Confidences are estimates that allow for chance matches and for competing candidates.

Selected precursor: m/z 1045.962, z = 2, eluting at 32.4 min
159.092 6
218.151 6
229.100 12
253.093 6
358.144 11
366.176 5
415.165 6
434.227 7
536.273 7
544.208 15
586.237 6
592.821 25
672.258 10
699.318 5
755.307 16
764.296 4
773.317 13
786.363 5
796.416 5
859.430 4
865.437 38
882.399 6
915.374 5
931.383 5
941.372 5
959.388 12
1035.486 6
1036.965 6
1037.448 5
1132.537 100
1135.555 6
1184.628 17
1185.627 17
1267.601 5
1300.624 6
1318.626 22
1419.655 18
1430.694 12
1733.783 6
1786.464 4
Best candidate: PMEGEQTWPTEEELSEAK (99%)
Modifications: none
Formula: C89H135N21O35S
Protein's organism: Homo sapiens
Residues the ladder does not order: P1-M2, T10-L14, S15-E16, A17-K18
Peak identities: 218.151 y2; 434.227 y4; 1035.486 y9; 1132.537 y10; 1318.626 y11; 1419.655 y12; 1733.783 y15; 229.100 b2; 358.144 b3; 415.165 b4; 544.208 b5; 672.258 b6; 773.317 b7; 959.388 b8; 1300.624 y11-18; 755.307 b7-18; 941.372 b8-18; 1036.965 parent-18^2+; 1037.448 parent-17^2+; 586.237 internal PTEEE; 699.318 internal PTEEEL; 159.092 imm W

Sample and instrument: The sample was prepared from Homo sapiens. Recorded for this sample: run type: fraction series; strain: Hep3B; material: cells; health: hepatocellular carcinoma; method: Q Exactive, data-dependent LC-MS/MS; fraction: fraction 20. Fragmented by HCD.